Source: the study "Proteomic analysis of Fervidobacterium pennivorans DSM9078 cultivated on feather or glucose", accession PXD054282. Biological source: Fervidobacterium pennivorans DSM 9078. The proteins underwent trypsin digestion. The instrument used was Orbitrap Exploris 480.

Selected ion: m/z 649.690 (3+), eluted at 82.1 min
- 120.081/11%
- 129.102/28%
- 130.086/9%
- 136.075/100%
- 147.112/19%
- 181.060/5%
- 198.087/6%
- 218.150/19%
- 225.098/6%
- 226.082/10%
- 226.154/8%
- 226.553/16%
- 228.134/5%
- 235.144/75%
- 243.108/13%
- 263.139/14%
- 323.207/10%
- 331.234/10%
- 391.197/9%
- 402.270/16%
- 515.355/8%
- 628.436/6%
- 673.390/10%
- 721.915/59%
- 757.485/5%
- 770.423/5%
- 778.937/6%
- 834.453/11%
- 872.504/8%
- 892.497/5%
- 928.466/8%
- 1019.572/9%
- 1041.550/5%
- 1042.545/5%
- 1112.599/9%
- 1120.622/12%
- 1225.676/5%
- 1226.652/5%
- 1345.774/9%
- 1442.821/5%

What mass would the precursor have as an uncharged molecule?
Mass (neutral) 1946.048 Da, computed as (m/z − 1.00728) × 3.

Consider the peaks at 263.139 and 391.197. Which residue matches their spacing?
The gap equals 128.058 and corresponds to glutamine (Q), which has a residue mass of 128.059.

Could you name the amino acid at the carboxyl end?
Lysine (K)

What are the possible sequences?
- YVQNPPKTFDELIALAK	99%

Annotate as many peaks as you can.
imm F 120.081
y(1)-H2O 129.102
y(1)-NH3 130.086
imm Y 136.075
y(1) 147.112
y(2) 218.150
int. PK 226.154
int. VQ 228.134
a(2) 235.144
int. QN 243.108
b(2) 263.139
int. PPK 323.207
y(3) 331.234
b(3) 391.197
y(4) 402.270
y(5) 515.355
y(6) 628.436
y(12)^2+ 673.390
y(13)^2+ 721.915
y(7) 757.485
y(14)-NH3^2+ 770.423
y(14)^2+ 778.937
y(15)-NH3^2+ 834.453
y(8) 872.504
y(16)^2+ 892.497
y(9) 1019.572
y(10) 1120.622
y(12) 1345.774
y(13) 1442.821